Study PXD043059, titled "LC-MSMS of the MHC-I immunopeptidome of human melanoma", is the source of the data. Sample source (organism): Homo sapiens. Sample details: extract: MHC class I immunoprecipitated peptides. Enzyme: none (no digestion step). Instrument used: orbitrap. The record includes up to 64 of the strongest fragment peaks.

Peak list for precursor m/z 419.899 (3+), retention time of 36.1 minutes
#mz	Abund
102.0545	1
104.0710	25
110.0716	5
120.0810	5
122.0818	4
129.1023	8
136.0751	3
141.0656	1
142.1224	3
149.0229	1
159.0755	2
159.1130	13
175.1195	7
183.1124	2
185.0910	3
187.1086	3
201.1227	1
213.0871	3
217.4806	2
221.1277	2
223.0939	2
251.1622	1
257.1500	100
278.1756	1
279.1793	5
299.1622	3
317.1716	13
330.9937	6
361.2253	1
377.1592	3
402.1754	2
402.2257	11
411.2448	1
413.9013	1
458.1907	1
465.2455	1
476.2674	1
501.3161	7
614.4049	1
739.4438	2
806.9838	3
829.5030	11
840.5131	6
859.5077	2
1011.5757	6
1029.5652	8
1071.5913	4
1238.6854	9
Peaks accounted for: y1 +R 175.12, y4 +PTK 501.32, y4²⁺ 251.16, y5 +L 614.40, y8 +SSA 859.51, y10 +PD 1071.59, b2 +SV 187.11, a2 159.11, prec-H2O³⁺ 413.90
Candidate: SVPDSSALPTKR
Estimated probability: 0.90
Modifications: none
Chemical formula: C53H92N16O19
Matched intensity: 13%
Protein match: FH1/FH2 domain-containing protein 1 (FHOD1, Q9Y613)
Residues the ladder does not order: S1-V2, P3-D4, S5-A7, P9-K11